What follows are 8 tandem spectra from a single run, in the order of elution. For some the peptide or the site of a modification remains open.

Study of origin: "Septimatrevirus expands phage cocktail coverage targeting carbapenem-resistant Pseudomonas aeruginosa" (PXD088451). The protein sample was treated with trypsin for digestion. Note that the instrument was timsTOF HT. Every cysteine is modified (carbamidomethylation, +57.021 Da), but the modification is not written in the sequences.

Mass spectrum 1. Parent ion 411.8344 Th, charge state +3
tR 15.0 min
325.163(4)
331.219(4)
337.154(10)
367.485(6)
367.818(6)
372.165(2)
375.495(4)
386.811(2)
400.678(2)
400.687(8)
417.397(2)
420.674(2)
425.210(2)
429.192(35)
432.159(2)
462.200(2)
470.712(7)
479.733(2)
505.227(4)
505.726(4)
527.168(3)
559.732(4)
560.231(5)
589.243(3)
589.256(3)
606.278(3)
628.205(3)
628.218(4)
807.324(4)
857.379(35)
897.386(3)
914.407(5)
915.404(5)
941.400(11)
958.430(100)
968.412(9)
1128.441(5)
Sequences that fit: {"DCTGGHCDRR": "99%"}
Assignments: 331.219: y2+ | 372.165: y5++ | 400.687: y6++ | 420.674: y7-NH3++ | 429.192: y7++ | 470.712: y8-H2O++ | 559.732: y9++ | 560.231: y9++ isotope | 589.256: y4-NH3+ | 606.278: y4+ | 628.218: b6+ | 857.379: y7+ | 941.400: y8-NH3+ | 958.430: y8+

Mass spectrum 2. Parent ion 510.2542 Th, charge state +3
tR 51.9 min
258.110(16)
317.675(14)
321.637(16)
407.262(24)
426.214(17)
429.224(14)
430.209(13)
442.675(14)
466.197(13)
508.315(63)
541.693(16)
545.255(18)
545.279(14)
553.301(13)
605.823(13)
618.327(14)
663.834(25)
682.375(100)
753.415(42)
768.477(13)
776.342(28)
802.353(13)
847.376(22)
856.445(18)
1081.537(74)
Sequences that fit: {"GFDKPACASSTLFK": "90%"}
Assignments: 407.262: y3+ | 430.209: b4-H2O+ | 508.315: y4+ | 545.279: b5+ | 682.375: y6+ | 753.415: y7+ | 776.342: b7+ | 847.376: b8+ | 1081.537: y10+

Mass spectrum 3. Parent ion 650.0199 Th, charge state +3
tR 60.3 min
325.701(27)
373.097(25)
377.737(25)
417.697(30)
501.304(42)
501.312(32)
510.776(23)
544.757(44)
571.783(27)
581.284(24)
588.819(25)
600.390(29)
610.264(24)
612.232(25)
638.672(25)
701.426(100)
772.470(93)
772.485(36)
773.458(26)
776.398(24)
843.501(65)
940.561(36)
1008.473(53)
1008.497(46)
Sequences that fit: {"GSNGLLHGTGNPAATVNLVR": "90%"}
Assignments: 377.737: y7-H2O++ | 501.312: y4+ | 544.757: b12-NH3++ | 600.390: y5+ | 701.426: y6+ | 772.470: y7+ | 843.501: y8+ | 940.561: y9+ | 1008.497: b11+

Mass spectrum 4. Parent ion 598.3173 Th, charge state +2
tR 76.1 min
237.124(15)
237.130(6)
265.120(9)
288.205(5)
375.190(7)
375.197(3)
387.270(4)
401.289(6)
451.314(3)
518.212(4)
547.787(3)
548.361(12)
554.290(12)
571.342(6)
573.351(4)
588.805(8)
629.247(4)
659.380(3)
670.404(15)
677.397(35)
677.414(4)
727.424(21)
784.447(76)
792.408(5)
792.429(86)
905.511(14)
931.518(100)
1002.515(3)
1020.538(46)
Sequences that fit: {"TYFGGPWLVR": "99%"}
Assignments: 237.124: a2+ | 265.120: b2+ | 387.270: y3+ | 547.787: y9++ | 573.351: y4+ | 670.404: y5+ | 727.424: y6+ | 784.447: y7+ | 931.518: y8+
Another precursor seems to contribute: SSDLDEFILR (2+), giving 288.205: y2+ | 401.289: y3+ | 518.212: b5+ | 677.397: y5+ | 792.429: y6+ | 905.511: y7+ | 1020.538: y8+

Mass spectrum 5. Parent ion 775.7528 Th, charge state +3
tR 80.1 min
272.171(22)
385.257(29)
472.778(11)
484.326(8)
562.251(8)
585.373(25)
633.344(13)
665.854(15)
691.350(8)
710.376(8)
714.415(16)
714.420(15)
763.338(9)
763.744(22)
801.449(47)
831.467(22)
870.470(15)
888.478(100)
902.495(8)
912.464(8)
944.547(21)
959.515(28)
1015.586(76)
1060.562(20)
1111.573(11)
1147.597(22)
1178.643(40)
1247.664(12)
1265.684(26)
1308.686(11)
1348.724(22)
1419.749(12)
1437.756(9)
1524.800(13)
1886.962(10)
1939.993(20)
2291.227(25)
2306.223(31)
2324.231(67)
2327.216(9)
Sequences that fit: {"IFKDDLVLAYSTASSETVLPR": "99%"}
Assignments: 272.171: y2+ | 385.257: y3+ | 472.778: b8++ | 484.326: y4+ | 585.373: y5+ | 633.344: b11++ | 691.350: y13++ | 710.376: b13-H2O++ | 714.415: y6+ | 801.449: y7+ | 831.467: b7+ | 870.470: y8-H2O+ | 888.478: y8+ | 912.464: b17-H2O++ | 944.547: b8+ | 959.515: y9+ | 1015.586: b9+ | 1060.562: y10+ | 1147.597: y11+ | 1178.643: b10+ | 1247.664: b11-H2O+ | 1265.684: b11+ | 1348.724: b12-H2O+ | 1419.749: b13-H2O+ | 1437.756: b13+ | 1524.800: b14+

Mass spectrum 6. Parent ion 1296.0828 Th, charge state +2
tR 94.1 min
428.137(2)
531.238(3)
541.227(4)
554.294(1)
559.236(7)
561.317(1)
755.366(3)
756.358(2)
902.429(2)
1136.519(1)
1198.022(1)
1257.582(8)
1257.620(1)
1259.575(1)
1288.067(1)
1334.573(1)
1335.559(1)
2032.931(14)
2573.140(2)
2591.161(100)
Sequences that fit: {"DQDSLPVFDTSEPSFSYDSLWR": "60%"}
Assignments: 428.137: b4-H2O+ | 531.238: a5+ | 541.227: b5-H2O+ | 559.236: b5+ | 561.317: y4+ | 755.366: b7+ | 902.429: b8+ | 1257.582: y10+ | 1334.573: b12+ | 2032.931: y17+ | 2591.161: p+

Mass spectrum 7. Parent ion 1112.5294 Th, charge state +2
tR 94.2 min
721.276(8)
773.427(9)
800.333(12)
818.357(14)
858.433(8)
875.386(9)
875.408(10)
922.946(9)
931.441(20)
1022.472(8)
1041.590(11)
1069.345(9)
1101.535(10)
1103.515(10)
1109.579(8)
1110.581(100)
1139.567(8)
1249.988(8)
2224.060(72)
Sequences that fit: {"ATVDSDTQLGLTFTYMFADK": "90%"}
Assignments: 818.357: b8+ | 931.441: b9+ | 1022.472: y8+ | 1101.535: b11+ | 1103.515: p-H2O++ | 2224.060: p+

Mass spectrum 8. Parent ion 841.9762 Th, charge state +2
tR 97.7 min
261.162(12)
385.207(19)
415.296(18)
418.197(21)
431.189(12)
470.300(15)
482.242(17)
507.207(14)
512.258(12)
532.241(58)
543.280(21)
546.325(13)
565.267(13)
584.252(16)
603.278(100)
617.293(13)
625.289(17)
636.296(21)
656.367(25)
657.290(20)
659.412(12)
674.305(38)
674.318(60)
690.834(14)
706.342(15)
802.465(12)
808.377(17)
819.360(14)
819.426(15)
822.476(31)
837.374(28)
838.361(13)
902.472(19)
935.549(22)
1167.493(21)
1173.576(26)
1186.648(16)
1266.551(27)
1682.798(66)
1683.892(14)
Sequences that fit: {"LGDVLSYLYLGSAALK": "90%"}
Assignments: 385.207: b4+ | 546.325: y6+ | 659.412: y7+ | 822.476: y8+ | 935.549: y9+